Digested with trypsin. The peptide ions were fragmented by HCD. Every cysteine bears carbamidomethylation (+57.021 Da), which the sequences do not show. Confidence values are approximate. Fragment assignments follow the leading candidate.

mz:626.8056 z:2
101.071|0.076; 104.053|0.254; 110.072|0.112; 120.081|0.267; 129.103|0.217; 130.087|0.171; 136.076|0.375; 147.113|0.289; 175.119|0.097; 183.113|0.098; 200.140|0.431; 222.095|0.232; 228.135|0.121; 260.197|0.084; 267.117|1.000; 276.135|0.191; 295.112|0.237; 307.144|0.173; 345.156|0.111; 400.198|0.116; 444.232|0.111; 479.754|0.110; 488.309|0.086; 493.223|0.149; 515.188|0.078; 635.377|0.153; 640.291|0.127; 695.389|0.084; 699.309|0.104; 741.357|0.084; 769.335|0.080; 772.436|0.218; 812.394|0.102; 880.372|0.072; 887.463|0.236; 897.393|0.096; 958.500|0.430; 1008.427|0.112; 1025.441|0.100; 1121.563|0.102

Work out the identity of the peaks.
147.113 y1 | 260.197 y2 | 488.309 y4 | 635.377 y5 | 772.436 y6 | 887.463 y7 | 444.232 y7²⁺ | 958.500 y8 | 479.754 y8²⁺ | 1121.563 y9 | 295.112 b2 | 129.103 y1-H2O | 130.087 y1-NH3 | 267.117 a2 | 515.188 N[+0.9840]HFD internal | 104.053 immonium M | 110.072 immonium H | 120.081 immonium F | 136.076 immonium Y

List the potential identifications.
1) MYAN[+0.9840]HFDLLK: high, 99%